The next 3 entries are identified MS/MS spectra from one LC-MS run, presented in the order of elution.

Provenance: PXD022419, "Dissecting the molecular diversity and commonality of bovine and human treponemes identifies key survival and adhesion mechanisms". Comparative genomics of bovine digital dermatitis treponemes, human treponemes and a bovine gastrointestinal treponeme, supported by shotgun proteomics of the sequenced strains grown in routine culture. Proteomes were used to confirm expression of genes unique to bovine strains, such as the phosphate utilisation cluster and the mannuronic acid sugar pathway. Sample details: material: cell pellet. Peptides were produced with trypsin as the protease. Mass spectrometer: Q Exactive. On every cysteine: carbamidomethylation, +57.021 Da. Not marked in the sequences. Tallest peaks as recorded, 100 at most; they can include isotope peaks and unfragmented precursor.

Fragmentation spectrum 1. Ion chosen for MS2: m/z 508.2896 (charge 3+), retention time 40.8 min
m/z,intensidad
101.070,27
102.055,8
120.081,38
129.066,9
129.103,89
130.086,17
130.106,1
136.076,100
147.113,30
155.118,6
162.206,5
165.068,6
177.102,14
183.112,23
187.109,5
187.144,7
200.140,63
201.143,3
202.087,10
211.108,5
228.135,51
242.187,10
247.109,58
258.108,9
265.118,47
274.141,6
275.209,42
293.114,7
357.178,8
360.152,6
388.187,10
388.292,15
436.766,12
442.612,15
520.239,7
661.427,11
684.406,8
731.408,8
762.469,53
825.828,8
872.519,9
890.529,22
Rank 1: EYINIQTSSVIKK
How sure: near certain
Precursor error: +4.4 ppm; Bond coverage: 8 of 12; Protein: HD domain-containing protein (HMPREF9195_01447, A0AA87TES1); Precursor neutral mass: 1521.847 Da
Matched peaks: 136.076 (immonium Y); 129.103 (y1-18); 200.140 (int. IN-28); 762.469 (y7); 228.135 (int. IN); 265.118 (a2); 275.209 (y2); 147.113 (y1); 101.070 (immonium Q); 890.529 (y8); 130.086 (y1-17); 388.292 (y3); 436.766 (y8-18(2+)); 661.427 (y6); 388.187 (b3-18); 242.187 (int. IK); 872.519 (y8-18); 102.055 (a1); 293.114 (b2); 520.239 (b4); 274.141 (int. SSV); 187.109 (int. SV); 201.143 (int. IN-28 M+1); 130.106 (y1-18 M+1)

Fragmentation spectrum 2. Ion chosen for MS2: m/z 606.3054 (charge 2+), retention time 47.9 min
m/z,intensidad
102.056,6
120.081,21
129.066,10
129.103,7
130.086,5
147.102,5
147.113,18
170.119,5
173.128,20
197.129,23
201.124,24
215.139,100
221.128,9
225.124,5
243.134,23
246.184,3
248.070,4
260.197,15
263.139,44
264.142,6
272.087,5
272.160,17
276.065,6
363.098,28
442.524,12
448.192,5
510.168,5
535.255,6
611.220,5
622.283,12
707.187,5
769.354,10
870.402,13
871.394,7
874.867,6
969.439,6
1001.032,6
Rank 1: EIVTFSCDIK
How sure: near certain
Precursor error: +4.8 ppm; Bond coverage: 7 of 9; Protein: Lipoprotein (HMPREF9195_00144, A0AA87TG13); Precursor neutral mass: 1210.596 Da
Matched peaks: 215.139 (a2); 363.098 (int. SCD); 201.124 (int. VT); 243.134 (b2); 120.081 (immonium F); 173.128 (int. VT-28); 147.113 (y1); 260.197 (y2); 870.402 (y7); 622.283 (y5); 769.354 (y6); 129.103 (y1-18); 535.255 (y4); 276.065 (int. CD); 102.056 (a1); 510.168 (int. FSCD); 225.124 (b2-18); 130.086 (y1-17); 248.070 (int. SC)

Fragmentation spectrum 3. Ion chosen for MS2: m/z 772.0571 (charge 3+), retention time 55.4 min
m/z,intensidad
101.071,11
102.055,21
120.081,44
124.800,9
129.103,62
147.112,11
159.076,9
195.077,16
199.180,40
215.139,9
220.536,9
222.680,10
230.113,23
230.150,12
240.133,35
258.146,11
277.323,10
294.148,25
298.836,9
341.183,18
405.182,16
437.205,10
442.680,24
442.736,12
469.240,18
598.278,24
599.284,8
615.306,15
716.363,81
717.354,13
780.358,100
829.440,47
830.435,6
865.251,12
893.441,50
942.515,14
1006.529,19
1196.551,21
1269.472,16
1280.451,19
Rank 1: EKLDFSSETGTLLITQEQM[+15.9949]K
How sure: very likely
Precursor error: +3.7 ppm; Bond coverage: 7 of 19; Protein: Uncharacterized protein (HMPREF9195_00511, A0AA87TFP7); Precursor neutral mass: 2313.149 Da
Matched peaks: 780.358 (y6); 716.363 (y6-64); 129.103 (y1-18); 893.441 (y7); 829.440 (y7-64); 120.081 (immonium F); 240.133 (b2-18); 294.148 (y2); 598.278 (b11(2+)); 230.113 (int. TQ); 102.055 (a1); 1006.529 (y8); 405.182 (y3-17); 230.150 (a2); 101.071 (immonium Q); 258.146 (b2); 147.112 (y1); 215.139 (int. TL); 159.076 (int. TG)